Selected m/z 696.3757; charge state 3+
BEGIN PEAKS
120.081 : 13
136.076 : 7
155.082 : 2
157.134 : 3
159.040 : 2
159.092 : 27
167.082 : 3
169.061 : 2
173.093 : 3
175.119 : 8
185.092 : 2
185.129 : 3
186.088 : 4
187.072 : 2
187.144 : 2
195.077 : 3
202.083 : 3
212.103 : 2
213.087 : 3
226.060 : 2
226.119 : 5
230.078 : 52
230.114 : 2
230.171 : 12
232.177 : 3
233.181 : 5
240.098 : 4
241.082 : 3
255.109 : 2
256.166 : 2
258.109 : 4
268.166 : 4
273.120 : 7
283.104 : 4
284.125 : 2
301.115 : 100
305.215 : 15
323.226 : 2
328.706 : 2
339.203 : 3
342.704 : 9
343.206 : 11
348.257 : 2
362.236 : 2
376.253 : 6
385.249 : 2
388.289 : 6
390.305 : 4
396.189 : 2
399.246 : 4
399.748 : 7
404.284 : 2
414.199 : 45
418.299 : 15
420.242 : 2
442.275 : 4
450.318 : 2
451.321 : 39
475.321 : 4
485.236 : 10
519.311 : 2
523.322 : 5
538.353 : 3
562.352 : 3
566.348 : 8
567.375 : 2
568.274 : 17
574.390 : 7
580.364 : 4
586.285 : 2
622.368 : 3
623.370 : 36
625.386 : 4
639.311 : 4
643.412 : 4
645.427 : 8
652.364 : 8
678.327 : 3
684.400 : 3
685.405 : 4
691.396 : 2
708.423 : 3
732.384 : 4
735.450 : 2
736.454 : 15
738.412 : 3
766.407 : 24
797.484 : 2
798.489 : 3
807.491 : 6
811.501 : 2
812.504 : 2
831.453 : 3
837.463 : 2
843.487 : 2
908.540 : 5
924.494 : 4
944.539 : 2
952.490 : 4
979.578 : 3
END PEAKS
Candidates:
1. [TMTpro]-AFENWLGQEQEK[TMTpro], probability 0.99
Modifications: a TMTpro tag on the N-terminus and a TMTpro tag on K12; Elemental formula: C82[13C]14H145N19[15N]4O28; Precursor error: +3.5 ppm; Intensity explained: 22%; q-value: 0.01; Protein match: Spectrin repeat containing nuclear envelope protein 1 (Syne1, A0ABK0LEP2); Position in protein: 3491-3502; Taxon: Rattus norvegicus; Order not shown by the fragments: L6-Q8
Interpreted peaks: 120.081 immonium F | 159.092 immonium W | 305.215 cleaved tag | 348.257 a1 | 376.253 b1 | 451.321 y1 | 523.322 b2 | 562.352 y2-H2O | 580.364 y2 | 652.364 b3 | 691.396 y3-NH3 | 708.423 y3 | 738.412 a4 | 766.407 b4 | 837.463 y4 | 924.494 a5 | 952.490 b5

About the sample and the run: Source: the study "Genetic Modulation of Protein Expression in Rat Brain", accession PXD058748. The origin of the sample is Rattus norvegicus. Recorded for this sample: material: whole brain. Protein cleavage by trypsin. Note that the data were acquired on Orbitrap Fusion with HCD fragmentation.